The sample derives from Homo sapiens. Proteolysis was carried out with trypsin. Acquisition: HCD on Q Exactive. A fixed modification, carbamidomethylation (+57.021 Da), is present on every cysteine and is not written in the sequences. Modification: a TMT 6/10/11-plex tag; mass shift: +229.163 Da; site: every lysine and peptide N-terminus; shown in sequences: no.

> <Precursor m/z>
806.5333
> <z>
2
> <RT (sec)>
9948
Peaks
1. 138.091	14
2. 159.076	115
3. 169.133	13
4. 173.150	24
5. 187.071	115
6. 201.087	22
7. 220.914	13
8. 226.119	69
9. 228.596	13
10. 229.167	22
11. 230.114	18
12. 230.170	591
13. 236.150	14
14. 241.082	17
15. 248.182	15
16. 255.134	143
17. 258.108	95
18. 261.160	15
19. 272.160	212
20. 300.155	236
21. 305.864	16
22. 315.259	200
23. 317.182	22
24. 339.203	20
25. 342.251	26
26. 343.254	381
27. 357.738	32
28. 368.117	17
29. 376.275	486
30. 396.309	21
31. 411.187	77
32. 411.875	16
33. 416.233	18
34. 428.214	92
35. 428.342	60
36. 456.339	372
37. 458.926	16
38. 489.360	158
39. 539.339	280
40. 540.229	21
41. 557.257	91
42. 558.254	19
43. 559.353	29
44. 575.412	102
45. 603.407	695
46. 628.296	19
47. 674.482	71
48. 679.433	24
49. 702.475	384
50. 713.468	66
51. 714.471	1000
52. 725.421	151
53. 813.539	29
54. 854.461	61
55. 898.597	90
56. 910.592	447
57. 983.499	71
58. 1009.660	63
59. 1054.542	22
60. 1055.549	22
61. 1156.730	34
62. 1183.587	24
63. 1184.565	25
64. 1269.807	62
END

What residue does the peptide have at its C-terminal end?
The residue is lysine (K).

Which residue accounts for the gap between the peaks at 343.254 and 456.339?
They sit 113.085 apart, and that matches leucine or isoleucine (L/I) (residue mass 113.084).

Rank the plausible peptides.
IIFVPVPQLK [99%]

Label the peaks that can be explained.
376.275 (y1), 489.360 (y2), 714.471 (y4), 813.539 (y5), 910.592 (y6), 1009.660 (y7), 1156.730 (y8), 1269.807 (y9), 343.254 (b1), 456.339 (b2), 603.407 (b3), 702.475 (b4), 898.597 (b6), 315.259 (a1), 428.342 (a2), 575.412 (a3), 674.482 (a4), 226.119 (int. PQ), 261.160 (int. IF), 339.203 (int. PQL), 230.170 (whole tag)

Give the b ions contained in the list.
b1, b2, b3, b4 and b6.

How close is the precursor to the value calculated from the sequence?
Theory gives m/z 806.5337; the error is then -0.5 ppm.

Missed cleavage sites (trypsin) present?
None were missed.